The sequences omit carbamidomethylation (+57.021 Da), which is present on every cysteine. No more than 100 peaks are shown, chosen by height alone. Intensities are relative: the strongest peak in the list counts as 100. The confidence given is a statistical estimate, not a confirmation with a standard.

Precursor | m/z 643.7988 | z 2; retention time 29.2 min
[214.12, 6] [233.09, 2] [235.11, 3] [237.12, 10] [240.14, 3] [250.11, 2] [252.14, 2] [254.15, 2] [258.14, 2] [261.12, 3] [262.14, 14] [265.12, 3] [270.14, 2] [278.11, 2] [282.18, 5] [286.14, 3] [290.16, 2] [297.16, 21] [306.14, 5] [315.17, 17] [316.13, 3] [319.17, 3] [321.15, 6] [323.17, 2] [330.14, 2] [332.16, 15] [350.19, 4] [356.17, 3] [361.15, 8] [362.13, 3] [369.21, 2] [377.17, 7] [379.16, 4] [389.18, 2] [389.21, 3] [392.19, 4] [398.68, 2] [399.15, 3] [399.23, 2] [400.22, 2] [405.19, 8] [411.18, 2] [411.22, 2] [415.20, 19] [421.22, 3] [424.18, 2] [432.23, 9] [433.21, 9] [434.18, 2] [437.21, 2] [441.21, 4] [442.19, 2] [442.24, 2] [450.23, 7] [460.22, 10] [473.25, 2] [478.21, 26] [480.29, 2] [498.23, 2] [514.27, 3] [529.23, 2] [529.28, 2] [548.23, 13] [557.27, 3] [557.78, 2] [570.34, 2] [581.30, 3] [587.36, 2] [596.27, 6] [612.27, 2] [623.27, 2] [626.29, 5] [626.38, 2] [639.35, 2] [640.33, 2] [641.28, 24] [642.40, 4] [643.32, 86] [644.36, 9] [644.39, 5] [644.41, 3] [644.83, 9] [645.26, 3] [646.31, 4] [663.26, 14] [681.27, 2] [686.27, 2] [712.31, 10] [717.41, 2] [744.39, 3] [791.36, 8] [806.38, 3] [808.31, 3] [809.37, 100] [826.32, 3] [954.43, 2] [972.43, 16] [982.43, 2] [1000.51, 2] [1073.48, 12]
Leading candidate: GGVTYPAYTDDK - confident
Intensity explained: 39%; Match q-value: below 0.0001; Observed mass: 1285.583 Da; Stretches of unproven order: G1-V3, D11-K12
What each peak is: y4 (478.21); y5 (641.28); b4-H2O (297.16); b4 (315.17); y8 (972.43); YPA internal (332.16); PAYTDD internal (663.26); y2 (262.14); PAYTD internal (548.23); y9 (1073.48); b5-H2O (460.22); TY-CO internal (237.12); y6 (712.31); TYPA internal (433.21); y7²⁺ (405.19); y7-H2O (791.36); y3 (377.17); b3 (214.12); b7 (646.31); GVT-H2O internal (240.14); b6-H2O (557.27); TY internal (265.12); YP internal (261.12); AY internal (235.11); y8-H2O (954.43); y5-H2O (623.27); GVT internal (258.14)

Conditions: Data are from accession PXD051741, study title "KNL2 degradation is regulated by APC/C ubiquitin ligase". Source organism: Arabidopsis thaliana. Conditions of this sample: extract: IgG bead affinity purification, in-gel tryptic digest. The peptides result from digestion with trypsin. MS used: maXis.